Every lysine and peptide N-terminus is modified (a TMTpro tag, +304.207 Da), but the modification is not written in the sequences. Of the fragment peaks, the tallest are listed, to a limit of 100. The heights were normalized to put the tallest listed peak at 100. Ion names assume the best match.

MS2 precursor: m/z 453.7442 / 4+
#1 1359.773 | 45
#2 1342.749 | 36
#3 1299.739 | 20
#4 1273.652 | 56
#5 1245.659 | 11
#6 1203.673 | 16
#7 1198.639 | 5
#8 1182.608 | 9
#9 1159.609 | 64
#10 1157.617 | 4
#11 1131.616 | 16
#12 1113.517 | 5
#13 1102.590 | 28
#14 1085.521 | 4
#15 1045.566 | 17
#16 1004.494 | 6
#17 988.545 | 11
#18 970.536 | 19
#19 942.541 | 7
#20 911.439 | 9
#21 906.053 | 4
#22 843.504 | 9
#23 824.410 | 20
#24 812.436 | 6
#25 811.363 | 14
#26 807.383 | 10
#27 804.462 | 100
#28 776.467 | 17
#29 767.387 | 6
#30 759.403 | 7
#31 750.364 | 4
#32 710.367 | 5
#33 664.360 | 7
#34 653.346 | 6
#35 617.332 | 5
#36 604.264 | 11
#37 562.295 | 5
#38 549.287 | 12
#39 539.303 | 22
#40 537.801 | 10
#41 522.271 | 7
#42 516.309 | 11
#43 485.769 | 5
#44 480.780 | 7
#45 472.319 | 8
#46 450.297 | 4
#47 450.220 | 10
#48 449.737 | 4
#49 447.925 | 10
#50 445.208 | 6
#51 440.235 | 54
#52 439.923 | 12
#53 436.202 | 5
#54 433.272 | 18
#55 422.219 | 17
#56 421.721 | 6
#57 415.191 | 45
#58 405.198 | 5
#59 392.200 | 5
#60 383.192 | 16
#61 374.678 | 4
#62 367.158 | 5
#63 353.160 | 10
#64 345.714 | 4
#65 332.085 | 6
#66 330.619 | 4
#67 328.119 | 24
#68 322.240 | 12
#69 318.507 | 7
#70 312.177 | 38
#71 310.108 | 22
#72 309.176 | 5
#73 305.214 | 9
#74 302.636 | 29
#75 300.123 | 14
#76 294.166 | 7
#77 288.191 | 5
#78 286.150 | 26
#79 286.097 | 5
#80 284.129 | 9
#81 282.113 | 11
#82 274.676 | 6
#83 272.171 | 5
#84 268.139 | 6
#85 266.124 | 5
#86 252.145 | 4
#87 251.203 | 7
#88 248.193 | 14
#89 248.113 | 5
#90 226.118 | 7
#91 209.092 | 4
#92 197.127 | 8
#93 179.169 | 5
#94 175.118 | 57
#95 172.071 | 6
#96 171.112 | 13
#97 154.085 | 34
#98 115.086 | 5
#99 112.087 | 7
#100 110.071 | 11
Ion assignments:
175.12,y1
312.18,y2
440.24,y3
539.30,y4
653.35,y5
710.37,y6
767.39,y7
824.41,y8
911.44,y9
345.71,b4 2+
804.46,b5
988.55,b7
1045.57,b8
1102.59,b9
1159.61,b10
1273.65,b11
294.17,y2-H2O
522.27,y4-NH3
750.36,y7-NH3
807.38,y8-NH3
970.54,b7-H2O
485.77,b7-H2O 2+
776.47,a5
1131.62,a10
1245.66,a11
172.07,int GGG
110.07,imm H
112.09,imm R-NH3
305.21,intact tag
Ranked matches: {"GSR[+28.0313]GNPSGGGNVQHR": "fairly confident, 85%"}
Modifications: dimethylation on R3
Molecular formula: C67[13C]7H123N27[15N]2O24
Precursor mass error: +0.3 ppm
Share of listed intensity explained: 45%
Protein: RNA-binding protein EWS (Ewsr1, Q61545)
Organism: Mus musculus

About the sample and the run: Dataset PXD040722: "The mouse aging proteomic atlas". Biological source: Mus musculus. Recorded for this sample: strain: C57BL/6J; genotype: wild type; mixed in run: ages 6, 15, 24 and 30 months. The protein sample was treated with trypsin for digestion. Acquired on Orbitrap Fusion Lumos.